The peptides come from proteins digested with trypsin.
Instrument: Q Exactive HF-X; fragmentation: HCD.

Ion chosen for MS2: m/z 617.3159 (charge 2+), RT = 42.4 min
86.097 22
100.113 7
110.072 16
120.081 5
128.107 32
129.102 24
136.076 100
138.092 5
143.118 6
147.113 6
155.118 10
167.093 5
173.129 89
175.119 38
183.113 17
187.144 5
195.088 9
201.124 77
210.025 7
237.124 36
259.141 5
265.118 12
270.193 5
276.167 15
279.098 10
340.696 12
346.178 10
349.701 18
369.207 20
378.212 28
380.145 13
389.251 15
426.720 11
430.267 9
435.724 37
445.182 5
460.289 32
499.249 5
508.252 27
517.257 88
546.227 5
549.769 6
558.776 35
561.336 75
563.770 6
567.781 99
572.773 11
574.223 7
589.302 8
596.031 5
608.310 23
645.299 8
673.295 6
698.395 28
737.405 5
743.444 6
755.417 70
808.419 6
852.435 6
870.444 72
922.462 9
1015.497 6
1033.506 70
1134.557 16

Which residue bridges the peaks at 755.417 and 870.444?
The two peaks differ by 115.027; this matches aspartate (D), residue mass 115.027.

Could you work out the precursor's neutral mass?
Applying (m/z − 1.00728) × 2 yields 1232.617 Da.

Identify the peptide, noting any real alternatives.
VTYDGHTALTR [0.99]

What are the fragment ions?
- 175.119: y1 +R
- 276.167: y2 +T
- 389.251: y3 +L
- 460.289: y4 +A
- 561.336: y5 +T
- 698.395: y6 +H
- 349.701: y6++
- 755.417: y7 +G
- 378.212: y7++
- 870.444: y8 +D
- 435.724: y8++
- 1033.506: y9 +Y
- 517.257: y9++
- 1134.557: y10 +T
- 567.781: y10++
- 201.124: b2 +VT
- 673.295: b6
- 259.141: y2-NH3
- 340.696: y6-H2O++
- 737.405: y7-H2O
- 369.207: y7-H2O++
- 852.435: y8-H2O
- 426.720: y8-H2O++
- 1015.497: y9-H2O
- 508.252: y9-H2O++
- 558.776: y10-H2O++
- 183.113: b2-H2O
- 346.178: b3-H2O
- 173.129: a2
- 645.299: a6
- 608.310: prec-H2O++
- 167.093: internal GH-CO
- 195.088: internal GH
- 237.124: internal TY-CO
- 265.118: internal TY
- 279.098: internal YD
- 380.145: internal TYD
- 86.097: immonium L/I
- 110.072: immonium H
- 136.076: immonium Y